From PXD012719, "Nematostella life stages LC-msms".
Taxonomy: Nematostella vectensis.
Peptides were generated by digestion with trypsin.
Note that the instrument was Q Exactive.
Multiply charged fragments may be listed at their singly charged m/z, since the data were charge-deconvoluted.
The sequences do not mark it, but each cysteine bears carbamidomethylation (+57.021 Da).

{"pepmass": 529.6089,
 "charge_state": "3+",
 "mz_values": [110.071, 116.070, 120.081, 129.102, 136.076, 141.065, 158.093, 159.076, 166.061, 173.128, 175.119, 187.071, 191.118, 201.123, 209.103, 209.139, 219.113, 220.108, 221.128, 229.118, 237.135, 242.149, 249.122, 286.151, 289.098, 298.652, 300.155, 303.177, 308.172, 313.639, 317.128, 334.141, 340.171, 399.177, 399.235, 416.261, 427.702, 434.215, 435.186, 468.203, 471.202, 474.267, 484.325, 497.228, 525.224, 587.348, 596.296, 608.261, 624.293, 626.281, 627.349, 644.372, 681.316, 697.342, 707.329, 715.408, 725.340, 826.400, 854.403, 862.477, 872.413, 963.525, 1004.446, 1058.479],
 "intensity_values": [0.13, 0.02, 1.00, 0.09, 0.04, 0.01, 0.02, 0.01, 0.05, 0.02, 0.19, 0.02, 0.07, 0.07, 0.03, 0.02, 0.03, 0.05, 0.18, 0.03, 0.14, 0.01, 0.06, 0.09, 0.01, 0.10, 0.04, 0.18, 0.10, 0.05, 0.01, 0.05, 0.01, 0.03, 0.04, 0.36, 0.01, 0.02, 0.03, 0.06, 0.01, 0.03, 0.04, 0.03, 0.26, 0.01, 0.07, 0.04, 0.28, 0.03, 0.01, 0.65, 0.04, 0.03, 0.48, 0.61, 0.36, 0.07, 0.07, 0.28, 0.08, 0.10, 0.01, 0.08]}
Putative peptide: VHACGVTFADLLQR, probability 99%
Mods: only the fixed ones | Elemental formula: C69H111N21O20S | Mass error: +0.9 ppm | Backbone bonds with an ion: 12 of 13 | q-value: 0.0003 | Protein: Enoyl reductase (ER) domain-containing protein (NEMVEDRAFT_v1g86996, A7RMP3) | Location: 72-85 | Order not shown by the fragments: V1-H2
Fragment matches: immonium F at 120.081, y5 at 644.372, y6 at 715.408, b7-H2O at 707.329, b7 at 725.340, y3 at 416.261, b6 at 624.293, y7 at 862.477, b5 at 525.224, y1 at 175.119, y2 at 303.177, internal-TF-CO at 221.128, b2 at 237.135, immonium H at 110.071, y8 at 963.525, b3 at 308.172, y2-NH3 at 286.151, b8 at 872.413, b10 at 1058.479, b8-H2O at 854.403, a6 at 596.296, internal-FA-CO at 191.118, internal-VT at 201.123, internal-TF at 249.122, b4 at 468.203, internal-FAD at 334.141, y3-NH3 at 399.235, internal-ADL at 300.155, internal-DL at 229.118, internal-TFAD at 435.186, a5 at 497.228, internal-FA at 219.113, a7 at 697.342, internal-HA at 209.103, a2 at 209.139, internal-VT-CO at 173.128, y1-NH3 at 158.093, internal-AD at 187.071, internal-AD-CO at 159.076, internal-LQ at 242.149, internal-CGV at 317.128, y5-NH3 at 627.349, internal-ACG at 289.098, b8-H2O++ at 427.702